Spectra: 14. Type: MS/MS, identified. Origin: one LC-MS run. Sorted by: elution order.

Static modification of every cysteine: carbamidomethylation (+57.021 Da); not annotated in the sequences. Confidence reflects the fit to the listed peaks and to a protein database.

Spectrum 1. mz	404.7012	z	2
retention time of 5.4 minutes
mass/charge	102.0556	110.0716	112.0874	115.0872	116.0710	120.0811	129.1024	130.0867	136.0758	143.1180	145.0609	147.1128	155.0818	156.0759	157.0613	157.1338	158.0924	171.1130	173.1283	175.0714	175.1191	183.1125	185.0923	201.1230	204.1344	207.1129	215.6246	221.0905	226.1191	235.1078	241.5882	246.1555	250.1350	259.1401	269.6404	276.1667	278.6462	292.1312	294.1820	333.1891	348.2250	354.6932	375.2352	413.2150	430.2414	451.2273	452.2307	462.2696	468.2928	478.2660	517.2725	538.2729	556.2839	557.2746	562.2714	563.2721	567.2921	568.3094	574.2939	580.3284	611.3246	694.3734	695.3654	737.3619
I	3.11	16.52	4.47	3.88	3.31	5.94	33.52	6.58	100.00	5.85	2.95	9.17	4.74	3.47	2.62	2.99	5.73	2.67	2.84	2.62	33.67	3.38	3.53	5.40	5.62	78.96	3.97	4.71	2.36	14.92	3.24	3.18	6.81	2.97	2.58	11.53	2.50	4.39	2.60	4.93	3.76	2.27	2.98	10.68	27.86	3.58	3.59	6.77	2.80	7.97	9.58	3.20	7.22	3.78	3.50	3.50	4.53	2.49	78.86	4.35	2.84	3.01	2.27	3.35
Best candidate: AYGSPSAR
Chance of being right: 99%
Modifications: none
Mass error: +0.4 ppm
Bond coverage: 7 of 7
Taxon: Chlamydomonas reinhardtii
Fragment matches: 112.0874 R-NH3 immonium | 136.0758 Y immonium | 145.0609 internal GS | 158.0924 y1-NH3 | 175.1191 y1 | 185.0923 internal SP | 207.1129 a2 | 215.6246 y4++ | 221.0905 internal YG | 235.1078 b2 | 246.1555 y2 | 250.1350 y5-H2O++ | 259.1401 y5++ | 278.6462 y6-H2O++ | 292.1312 b3 | 333.1891 y3 | 413.2150 y4-NH3 | 430.2414 y4 | 517.2725 y5 | 556.2839 y6-H2O | 574.2939 y6 | 737.3619 y7

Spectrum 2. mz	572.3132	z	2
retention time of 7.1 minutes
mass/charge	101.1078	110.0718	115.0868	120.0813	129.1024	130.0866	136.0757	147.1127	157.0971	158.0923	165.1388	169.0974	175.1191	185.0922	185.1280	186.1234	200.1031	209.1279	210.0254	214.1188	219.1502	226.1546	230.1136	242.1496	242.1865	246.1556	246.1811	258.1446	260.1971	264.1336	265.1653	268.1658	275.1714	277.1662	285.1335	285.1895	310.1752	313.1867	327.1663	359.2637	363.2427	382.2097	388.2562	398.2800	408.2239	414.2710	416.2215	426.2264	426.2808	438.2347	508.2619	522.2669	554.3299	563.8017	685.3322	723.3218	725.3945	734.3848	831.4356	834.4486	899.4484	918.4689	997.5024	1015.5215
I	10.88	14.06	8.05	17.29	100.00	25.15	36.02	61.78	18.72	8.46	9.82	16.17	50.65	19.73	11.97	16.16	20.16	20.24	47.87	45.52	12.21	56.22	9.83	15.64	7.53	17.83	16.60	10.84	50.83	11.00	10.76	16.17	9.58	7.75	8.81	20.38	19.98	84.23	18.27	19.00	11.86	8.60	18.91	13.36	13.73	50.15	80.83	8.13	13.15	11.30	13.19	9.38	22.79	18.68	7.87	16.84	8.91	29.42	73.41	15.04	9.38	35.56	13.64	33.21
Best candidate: KPSPPQAGAYK
Chance of being right: 99%
Modifications: none
Mass error: +3.0 ppm
Bond coverage: 8 of 10
Taxon: Chlamydomonas reinhardtii
Fragment matches: 101.1078 a1 | 129.1024 y1-H2O | 130.0866 y1-NH3 | 136.0757 Y immonium | 147.1127 y1 | 157.0971 internal PS-CO | 185.0922 internal PS | 200.1031 internal QA | 209.1279 b2-NH3 | 226.1546 b2 | 285.1895 a3 | 310.1752 y2 | 313.1867 b3 | 382.2097 b8++ | 416.2215 y8++ | 438.2347 y4 | 508.2619 y10++ | 522.2669 internal PPQAGA | 563.8017 precursor-NH3++ | 734.3848 y7 | 831.4356 y8 | 834.4486 b9 | 918.4689 y9 | 997.5024 b10 | 1015.5215 y10

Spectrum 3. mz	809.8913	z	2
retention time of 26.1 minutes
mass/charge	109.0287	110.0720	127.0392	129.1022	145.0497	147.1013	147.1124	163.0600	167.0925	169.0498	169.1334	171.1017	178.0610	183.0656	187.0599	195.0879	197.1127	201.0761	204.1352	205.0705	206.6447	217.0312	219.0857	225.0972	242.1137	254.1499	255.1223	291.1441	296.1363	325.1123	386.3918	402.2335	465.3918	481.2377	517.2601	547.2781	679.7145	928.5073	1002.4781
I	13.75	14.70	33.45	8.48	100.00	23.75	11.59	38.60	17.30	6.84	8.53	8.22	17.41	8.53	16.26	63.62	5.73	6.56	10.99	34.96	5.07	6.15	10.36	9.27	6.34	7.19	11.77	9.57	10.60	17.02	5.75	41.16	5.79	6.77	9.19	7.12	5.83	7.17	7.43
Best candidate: GHTGGVTTVEYDPTGK
Chance of being right: 90%
Modifications: none
Mass error: +2.8 ppm
Bond coverage: 6 of 15
Taxon: Chlamydomonas reinhardtii
Fragment matches: 110.0720 H immonium | 129.1022 y1-H2O | 147.1124 y1 | 167.0925 a2 | 195.0879 b2 | 204.1352 y2 | 296.1363 b3 | 402.2335 y4 | 517.2601 y5

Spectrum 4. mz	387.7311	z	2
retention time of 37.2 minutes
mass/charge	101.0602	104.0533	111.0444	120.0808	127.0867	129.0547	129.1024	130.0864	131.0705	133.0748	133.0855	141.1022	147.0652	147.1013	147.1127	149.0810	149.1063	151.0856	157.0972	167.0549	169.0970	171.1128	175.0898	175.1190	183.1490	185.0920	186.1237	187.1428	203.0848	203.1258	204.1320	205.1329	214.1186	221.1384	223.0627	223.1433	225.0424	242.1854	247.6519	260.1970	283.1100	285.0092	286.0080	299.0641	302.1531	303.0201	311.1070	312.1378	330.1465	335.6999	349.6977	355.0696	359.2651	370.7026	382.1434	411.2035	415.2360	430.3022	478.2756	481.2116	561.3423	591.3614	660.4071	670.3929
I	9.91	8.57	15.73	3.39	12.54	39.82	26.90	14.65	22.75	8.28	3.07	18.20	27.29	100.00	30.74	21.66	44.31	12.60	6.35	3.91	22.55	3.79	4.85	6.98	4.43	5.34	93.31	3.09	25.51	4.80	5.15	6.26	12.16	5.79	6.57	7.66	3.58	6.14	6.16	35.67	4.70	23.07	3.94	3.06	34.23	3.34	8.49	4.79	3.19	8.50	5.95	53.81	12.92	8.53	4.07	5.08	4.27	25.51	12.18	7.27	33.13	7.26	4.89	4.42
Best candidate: NVMAVLK
Chance of being right: 99%
Modifications: none
Mass error: +0.9 ppm
Bond coverage: 6 of 6
Taxon: Chlamydomonas reinhardtii
Fragment matches: 104.0533 M immonium | 129.1024 y1-H2O | 130.0864 y1-NH3 | 147.1127 y1 | 186.1237 a2 | 214.1186 b2 | 242.1854 y2-H2O | 260.1970 y2 | 302.1531 internal VMA | 359.2651 y3 | 415.2360 internal MAVL | 430.3022 y4 | 561.3423 y5 | 660.4071 y6

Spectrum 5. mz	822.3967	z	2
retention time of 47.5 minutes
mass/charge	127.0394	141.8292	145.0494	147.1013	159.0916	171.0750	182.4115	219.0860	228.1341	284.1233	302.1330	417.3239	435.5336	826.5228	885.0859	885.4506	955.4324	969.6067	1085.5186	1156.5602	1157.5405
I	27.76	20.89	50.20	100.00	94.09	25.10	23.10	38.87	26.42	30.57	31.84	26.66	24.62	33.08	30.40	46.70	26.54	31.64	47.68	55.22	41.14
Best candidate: DSVWAAEATQHATTR
Chance of being right: 90%
Modifications: none
Mass error: +5.4 ppm
Bond coverage: 4 of 14
Taxon: Chlamydomonas reinhardtii
Fragment matches: 159.0916 W immonium | 284.1233 b3-H2O | 302.1330 b3 | 885.4506 y8 | 1085.5186 y10 | 1156.5602 y11

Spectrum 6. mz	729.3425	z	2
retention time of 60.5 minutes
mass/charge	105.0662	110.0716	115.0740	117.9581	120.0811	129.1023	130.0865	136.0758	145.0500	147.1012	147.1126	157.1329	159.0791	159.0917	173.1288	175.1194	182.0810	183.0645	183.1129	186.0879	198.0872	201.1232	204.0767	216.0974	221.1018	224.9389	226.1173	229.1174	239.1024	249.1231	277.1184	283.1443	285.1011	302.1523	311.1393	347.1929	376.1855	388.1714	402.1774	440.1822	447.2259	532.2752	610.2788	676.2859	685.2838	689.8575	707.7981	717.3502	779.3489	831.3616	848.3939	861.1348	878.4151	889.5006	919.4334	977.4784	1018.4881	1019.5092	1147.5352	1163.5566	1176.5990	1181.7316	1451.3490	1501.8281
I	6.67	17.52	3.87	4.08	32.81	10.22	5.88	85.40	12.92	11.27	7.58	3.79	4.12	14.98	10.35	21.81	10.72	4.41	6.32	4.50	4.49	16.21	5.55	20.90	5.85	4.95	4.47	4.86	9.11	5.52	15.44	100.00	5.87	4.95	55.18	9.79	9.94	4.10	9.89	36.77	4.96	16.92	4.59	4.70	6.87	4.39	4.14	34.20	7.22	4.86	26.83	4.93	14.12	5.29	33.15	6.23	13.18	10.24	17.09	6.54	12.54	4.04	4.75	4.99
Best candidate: YFEVAMGQGQAEK
Chance of being right: 99%
Modifications: none
Mass error: +3.3 ppm
Bond coverage: 8 of 12
Fragment matches: 120.0811 F immonium | 129.1023 y1-H2O | 130.0865 y1-NH3 | 136.0758 Y immonium | 147.1126 y1 | 186.0879 internal GQ | 201.1232 internal EV-CO | 229.1174 internal EV | 249.1231 internal FE-CO | 277.1184 internal FE | 283.1443 a2 | 302.1523 internal VAM | 311.1393 b2 | 347.1929 y3 | 376.1855 internal FEV | 440.1822 b3 | 447.2259 internal FEVA | 532.2752 y5 | 610.2788 b5 | 717.3502 y7 | 831.3616 y8-NH3 | 848.3939 y8 | 919.4334 y9 | 1018.4881 y10 | 1147.5352 y11

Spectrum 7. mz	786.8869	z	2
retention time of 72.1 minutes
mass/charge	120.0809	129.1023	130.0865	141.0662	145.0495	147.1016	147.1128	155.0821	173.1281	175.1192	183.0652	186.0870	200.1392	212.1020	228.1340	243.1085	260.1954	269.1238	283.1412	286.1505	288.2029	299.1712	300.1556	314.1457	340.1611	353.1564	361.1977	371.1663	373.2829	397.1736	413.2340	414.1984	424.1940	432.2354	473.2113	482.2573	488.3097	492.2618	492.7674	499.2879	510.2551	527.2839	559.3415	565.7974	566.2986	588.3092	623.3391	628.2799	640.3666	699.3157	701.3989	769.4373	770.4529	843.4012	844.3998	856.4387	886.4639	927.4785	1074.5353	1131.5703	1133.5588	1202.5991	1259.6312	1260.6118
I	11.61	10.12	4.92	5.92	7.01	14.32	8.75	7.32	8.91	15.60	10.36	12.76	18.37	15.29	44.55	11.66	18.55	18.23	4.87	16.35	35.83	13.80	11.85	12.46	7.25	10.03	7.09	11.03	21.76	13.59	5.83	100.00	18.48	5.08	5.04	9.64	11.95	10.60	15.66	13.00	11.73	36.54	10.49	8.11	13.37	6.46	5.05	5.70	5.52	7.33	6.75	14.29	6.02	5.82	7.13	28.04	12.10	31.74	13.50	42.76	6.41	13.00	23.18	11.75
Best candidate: GAGGAGAGFAAPQQAWR
Chance of being right: 99%
Modifications: none
Mass error: -0.0 ppm
Bond coverage: 11 of 16
Taxon: Chlamydomonas reinhardtii
Fragment matches: 120.0809 F immonium | 175.1192 y1 | 186.0870 b3 | 243.1085 b4 | 286.1505 a5 | 314.1457 b5 | 353.1564 b6-H2O | 361.1977 y2 | 371.1663 b6 | 424.1940 b7-H2O | 432.2354 y3 | 628.2799 b9-H2O | 699.3157 b10-H2O | 856.4387 y7 | 927.4785 y8 | 1074.5353 y9 | 1131.5703 y10 | 1202.5991 y11 | 1259.6312 y12

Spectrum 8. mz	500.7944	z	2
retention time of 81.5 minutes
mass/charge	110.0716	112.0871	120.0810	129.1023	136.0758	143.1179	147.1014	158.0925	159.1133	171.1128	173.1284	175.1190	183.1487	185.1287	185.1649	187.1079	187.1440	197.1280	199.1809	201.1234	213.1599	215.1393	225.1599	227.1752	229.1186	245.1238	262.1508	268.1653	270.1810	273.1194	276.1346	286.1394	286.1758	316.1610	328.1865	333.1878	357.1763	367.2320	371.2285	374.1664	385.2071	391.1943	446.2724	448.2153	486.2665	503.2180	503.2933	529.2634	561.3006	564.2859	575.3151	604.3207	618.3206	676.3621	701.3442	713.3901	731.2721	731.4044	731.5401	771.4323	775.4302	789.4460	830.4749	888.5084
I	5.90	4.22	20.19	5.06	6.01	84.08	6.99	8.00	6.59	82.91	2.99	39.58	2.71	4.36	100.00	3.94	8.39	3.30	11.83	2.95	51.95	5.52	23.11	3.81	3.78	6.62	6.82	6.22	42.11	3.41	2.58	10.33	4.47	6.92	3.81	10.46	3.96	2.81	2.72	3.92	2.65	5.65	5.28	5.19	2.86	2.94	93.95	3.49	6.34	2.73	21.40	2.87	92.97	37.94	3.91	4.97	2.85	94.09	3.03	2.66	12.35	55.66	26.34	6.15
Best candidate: GLVLDGLASR
Chance of being right: 99%
Modifications: none
Mass error: +2.9 ppm
Bond coverage: 8 of 9
Taxon: Chlamydomonas reinhardtii
Fragment matches: 112.0871 R-NH3 immonium | 143.1179 a2 | 158.0925 y1-NH3 | 171.1128 b2 | 175.1190 y1 | 185.1287 internal LA | 201.1234 internal LD-CO | 229.1186 internal LD | 245.1238 y2-NH3 | 262.1508 y2 | 270.1810 b3 | 286.1394 internal LDG | 316.1610 y3-NH3 | 328.1865 internal VLD | 333.1878 y3 | 357.1763 internal DGLA | 385.2071 internal VLDG | 446.2724 y4 | 486.2665 y5-NH3 | 503.2933 y5 | 618.3206 y6 | 713.3901 y7-H2O | 731.4044 y7 | 830.4749 y8
Looks chimeric with: LVITALTDR [z=2] - 213.1599 b2 | 391.1943 y3 | 575.3151 y5 | 676.3621 y6 | 789.4460 y7

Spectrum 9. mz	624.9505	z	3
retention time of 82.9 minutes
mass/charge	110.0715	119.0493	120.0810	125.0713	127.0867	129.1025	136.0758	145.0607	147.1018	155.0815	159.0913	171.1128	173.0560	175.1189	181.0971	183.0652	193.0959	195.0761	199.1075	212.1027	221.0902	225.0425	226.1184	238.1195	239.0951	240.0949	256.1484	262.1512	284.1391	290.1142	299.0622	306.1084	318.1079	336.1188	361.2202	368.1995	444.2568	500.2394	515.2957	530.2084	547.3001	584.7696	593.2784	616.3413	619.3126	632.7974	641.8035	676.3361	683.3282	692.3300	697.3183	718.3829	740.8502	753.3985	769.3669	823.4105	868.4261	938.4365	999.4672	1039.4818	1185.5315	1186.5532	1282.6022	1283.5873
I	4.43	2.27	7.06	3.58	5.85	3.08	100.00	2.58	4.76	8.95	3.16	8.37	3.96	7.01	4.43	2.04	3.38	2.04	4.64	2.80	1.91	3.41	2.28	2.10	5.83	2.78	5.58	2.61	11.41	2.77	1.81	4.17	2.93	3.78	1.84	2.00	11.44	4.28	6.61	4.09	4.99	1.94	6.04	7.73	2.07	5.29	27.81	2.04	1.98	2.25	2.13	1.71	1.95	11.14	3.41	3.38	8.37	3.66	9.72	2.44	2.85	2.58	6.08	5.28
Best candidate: DGYGPTPWMDHTAPTAR
Chance of being right: 99%
Modifications: none
Mass error: +1.9 ppm
Bond coverage: 13 of 16
Taxon: Chlamydomonas reinhardtii
Fragment matches: 110.0715 H immonium | 127.0867 internal GP-CO | 136.0758 Y immonium | 145.0607 a2 | 155.0815 internal GP | 159.0913 W immonium | 171.1128 internal PT-CO | 173.0560 b2 | 175.1189 y1 | 181.0971 internal PT-H2O | 193.0959 internal GY-CO | 199.1075 internal PT | 221.0902 internal GY | 284.1391 internal PW | 318.1079 b3-H2O | 336.1188 b3 | 368.1995 y7-H2O++ | 444.2568 y4 | 500.2394 y9++ | 515.2957 y5 | 530.2084 internal PWMD | 584.7696 y10-NH3++ | 593.2784 y10++ | 616.3413 y6 | 632.7974 y11-H2O++ | 641.8035 y11++ | 683.3282 y12-H2O++ | 692.3300 y12++ | 740.8502 y13++ | 753.3985 y7 | 769.3669 y14++ | 868.4261 y8 | 999.4672 y9 | 1185.5315 y10 | 1282.6022 y11

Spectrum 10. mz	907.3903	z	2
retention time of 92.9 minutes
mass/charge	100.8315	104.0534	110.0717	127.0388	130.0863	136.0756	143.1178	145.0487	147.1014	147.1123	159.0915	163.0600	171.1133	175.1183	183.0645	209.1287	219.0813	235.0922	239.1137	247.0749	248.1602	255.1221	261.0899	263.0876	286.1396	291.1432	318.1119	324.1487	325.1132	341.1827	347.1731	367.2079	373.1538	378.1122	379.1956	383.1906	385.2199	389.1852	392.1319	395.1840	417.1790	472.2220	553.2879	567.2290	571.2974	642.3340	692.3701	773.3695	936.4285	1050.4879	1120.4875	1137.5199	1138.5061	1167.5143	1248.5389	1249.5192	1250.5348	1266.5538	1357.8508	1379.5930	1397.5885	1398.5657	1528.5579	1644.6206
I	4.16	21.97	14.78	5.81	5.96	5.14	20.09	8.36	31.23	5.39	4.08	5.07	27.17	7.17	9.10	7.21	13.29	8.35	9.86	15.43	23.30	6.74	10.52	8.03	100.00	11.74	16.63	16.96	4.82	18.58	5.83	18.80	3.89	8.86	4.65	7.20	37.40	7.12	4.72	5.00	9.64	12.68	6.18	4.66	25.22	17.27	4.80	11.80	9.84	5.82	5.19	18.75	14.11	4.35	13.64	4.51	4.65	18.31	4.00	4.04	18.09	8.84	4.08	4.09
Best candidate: VADMMESNYMAWHTK
Chance of being right: 99%
Modifications: none
Mass error: +1.5 ppm
Bond coverage: 13 of 14
Taxon: Chlamydomonas reinhardtii
Fragment matches: 104.0534 M immonium | 110.0717 H immonium | 130.0863 y1-NH3 | 136.0756 Y immonium | 143.1178 a2 | 147.1123 y1 | 159.0915 W immonium | 171.1133 b2 | 219.0813 internal DM-CO | 235.0922 internal MM-CO | 239.1137 internal HT | 247.0749 internal DM | 248.1602 y2 | 261.0899 internal ME | 263.0876 internal MM | 286.1396 b3 | 318.1119 internal ADM | 367.2079 y3-H2O | 378.1122 internal DMM | 385.2199 y3 | 389.1852 a4 | 392.1319 internal MME | 395.1840 internal AWH | 417.1790 b4 | 553.2879 y4-H2O | 571.2974 y4 | 642.3340 y5 | 773.3695 y6 | 936.4285 y7 | 1050.4879 y8 | 1120.4875 y9-NH3 | 1137.5199 y9 | 1248.5389 y10-H2O | 1249.5192 y10-NH3 | 1266.5538 y10 | 1379.5930 y11-H2O | 1397.5885 y11

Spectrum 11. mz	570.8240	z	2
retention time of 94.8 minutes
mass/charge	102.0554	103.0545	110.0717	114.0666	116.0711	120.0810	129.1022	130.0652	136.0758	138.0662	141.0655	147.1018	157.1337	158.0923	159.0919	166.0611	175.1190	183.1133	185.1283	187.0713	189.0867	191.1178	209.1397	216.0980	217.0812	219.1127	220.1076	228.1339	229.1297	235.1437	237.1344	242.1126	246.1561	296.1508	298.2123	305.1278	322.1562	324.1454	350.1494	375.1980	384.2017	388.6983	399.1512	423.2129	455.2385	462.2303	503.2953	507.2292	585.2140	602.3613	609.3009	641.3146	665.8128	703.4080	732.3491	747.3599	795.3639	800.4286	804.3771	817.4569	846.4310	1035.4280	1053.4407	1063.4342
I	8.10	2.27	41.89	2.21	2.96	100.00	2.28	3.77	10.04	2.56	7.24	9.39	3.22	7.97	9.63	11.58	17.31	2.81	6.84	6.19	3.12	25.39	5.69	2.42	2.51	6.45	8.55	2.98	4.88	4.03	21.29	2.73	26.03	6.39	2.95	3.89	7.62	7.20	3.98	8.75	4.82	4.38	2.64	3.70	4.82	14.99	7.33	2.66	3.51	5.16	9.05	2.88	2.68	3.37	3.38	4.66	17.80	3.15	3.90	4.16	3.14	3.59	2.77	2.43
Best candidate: [Gln->pyro-Glu]-QVLNTVNTIR
Chance of being right: 90%
Modifications: cyclisation to pyroglutamate on the N-terminus
Mass error: +3.1 ppm
Bond coverage: 5 of 9
Fragment matches: 158.0923 y1-NH3 | 175.1190 y1 | 183.1133 a2 | 503.2953 y4 | 602.3613 y5 | 703.4080 y6 | 800.4286 y7-NH3 | 817.4569 y7

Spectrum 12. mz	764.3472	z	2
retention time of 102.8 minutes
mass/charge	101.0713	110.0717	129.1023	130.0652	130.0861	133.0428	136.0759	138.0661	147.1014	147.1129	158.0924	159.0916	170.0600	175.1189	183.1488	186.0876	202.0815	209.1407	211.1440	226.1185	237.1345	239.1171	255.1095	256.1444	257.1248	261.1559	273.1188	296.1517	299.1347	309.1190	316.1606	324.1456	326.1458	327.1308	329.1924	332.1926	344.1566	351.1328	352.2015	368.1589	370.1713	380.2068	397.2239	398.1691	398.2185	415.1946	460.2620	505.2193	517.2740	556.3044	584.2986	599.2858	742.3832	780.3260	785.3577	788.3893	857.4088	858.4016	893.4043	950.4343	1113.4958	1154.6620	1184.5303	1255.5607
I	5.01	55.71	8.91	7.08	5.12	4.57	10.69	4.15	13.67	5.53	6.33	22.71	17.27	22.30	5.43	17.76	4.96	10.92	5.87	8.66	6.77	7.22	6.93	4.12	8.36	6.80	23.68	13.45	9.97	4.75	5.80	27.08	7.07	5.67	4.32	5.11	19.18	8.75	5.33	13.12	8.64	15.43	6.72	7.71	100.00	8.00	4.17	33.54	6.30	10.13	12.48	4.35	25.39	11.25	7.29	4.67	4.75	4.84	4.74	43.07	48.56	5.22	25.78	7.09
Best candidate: ASNAAYGLCCWVR
Chance of being right: 99%
Modifications: only the fixed ones
Mass error: +2.6 ppm
Bond coverage: 8 of 12
Taxon: Chlamydomonas reinhardtii
Fragment matches: 133.0428 C(cam) immonium | 136.0759 Y immonium | 158.0924 y1-NH3 | 159.0916 W immonium | 175.1189 y1 | 255.1095 b3-H2O | 257.1248 internal NAA | 273.1188 b3 | 316.1606 a4 | 326.1458 b4-H2O | 327.1308 b4-NH3 | 344.1566 b4 | 398.1691 b5-NH3 | 415.1946 b5 | 460.2620 y3 | 780.3260 y5 | 893.4043 y6 | 950.4343 y7 | 1113.4958 y8 | 1184.5303 y9 | 1255.5607 y10
Looks chimeric with: WPLCIDPQGQANK [z=2] - 147.1129 y1 | 261.1559 y2 | 332.1926 y3 | 397.2239 b3 | 517.2740 y5 | 742.3832 y7 | 857.4088 y8

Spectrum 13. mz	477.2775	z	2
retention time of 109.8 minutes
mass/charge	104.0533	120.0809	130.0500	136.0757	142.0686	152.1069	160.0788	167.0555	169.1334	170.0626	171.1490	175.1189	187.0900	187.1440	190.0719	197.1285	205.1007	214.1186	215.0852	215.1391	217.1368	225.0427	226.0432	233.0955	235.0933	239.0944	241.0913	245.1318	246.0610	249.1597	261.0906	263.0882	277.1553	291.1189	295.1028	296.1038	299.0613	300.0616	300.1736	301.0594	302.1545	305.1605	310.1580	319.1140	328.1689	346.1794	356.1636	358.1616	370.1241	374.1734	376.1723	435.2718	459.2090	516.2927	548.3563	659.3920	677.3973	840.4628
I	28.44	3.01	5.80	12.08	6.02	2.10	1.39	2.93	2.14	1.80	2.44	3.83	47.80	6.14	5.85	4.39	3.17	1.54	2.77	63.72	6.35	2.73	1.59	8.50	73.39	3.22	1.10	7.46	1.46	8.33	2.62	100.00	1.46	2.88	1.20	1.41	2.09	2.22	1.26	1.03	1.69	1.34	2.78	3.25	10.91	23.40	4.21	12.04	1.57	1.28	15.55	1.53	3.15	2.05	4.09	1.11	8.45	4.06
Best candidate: LYELLFR
Chance of being right: 90%
Modifications: none
Mass error: +2.4 ppm
Bond coverage: 5 of 6
Taxon: Chlamydomonas reinhardtii
Fragment matches: 120.0809 F immonium | 136.0757 Y immonium | 175.1189 y1 | 249.1597 a2 | 277.1553 b2 | 305.1605 y2-NH3 | 435.2718 y3 | 548.3563 y4 | 659.3920 y5-H2O | 677.3973 y5 | 840.4628 y6

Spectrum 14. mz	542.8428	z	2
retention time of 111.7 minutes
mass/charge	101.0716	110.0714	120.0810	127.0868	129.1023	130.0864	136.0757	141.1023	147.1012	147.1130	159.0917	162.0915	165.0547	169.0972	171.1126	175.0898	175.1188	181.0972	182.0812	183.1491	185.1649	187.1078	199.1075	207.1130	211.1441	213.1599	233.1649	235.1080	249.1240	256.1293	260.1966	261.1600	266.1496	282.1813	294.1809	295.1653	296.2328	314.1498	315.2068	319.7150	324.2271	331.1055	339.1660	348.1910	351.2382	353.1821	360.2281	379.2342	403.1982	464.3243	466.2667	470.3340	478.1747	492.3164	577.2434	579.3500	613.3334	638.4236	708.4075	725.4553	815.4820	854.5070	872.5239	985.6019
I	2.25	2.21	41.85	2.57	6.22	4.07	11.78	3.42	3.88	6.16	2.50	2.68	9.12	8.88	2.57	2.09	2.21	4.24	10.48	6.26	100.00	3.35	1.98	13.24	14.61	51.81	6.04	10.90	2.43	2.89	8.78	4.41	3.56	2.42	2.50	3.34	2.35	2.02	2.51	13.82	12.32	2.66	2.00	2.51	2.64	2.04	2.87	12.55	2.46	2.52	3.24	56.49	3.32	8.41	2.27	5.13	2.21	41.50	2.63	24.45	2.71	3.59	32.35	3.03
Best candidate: VLFSPAPLIK
Chance of being right: 99%
Modifications: none
Mass error: +1.7 ppm
Bond coverage: 7 of 9
Taxon: Chlamydomonas reinhardtii
Fragment matches: 120.0810 F immonium | 129.1023 y1-H2O | 130.0864 y1-NH3 | 141.1023 internal PA-CO | 147.1130 y1 | 169.0972 internal PA | 183.1491 internal PL-CO | 185.1649 a2 | 207.1130 internal FS-CO | 211.1441 internal PL | 213.1599 b2 | 233.1649 internal LF-CO | 235.1080 internal FS | 256.1293 internal SPA | 260.1966 y2 | 261.1600 internal LF | 266.1496 internal PAP | 282.1813 internal APL | 319.7150 y6++ | 324.2271 internal PLI | 348.1910 internal LFS | 353.1821 internal SPAP | 360.2281 b3 | 379.2342 internal PAPL | 403.1982 internal FSPA | 470.3340 y4 | 492.3164 internal PAPLI | 638.4236 y6 | 725.4553 y7 | 854.5070 y8-H2O | 872.5239 y8 | 985.6019 y9

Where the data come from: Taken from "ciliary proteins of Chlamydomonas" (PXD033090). Taxonomy: Chlamydomonas reinhardtii. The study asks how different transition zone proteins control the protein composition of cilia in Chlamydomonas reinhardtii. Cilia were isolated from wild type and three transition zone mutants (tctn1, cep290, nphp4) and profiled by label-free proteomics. Proteolytic enzyme: trypsin. Instrument: Q Exactive HF; fragmentation: HCD.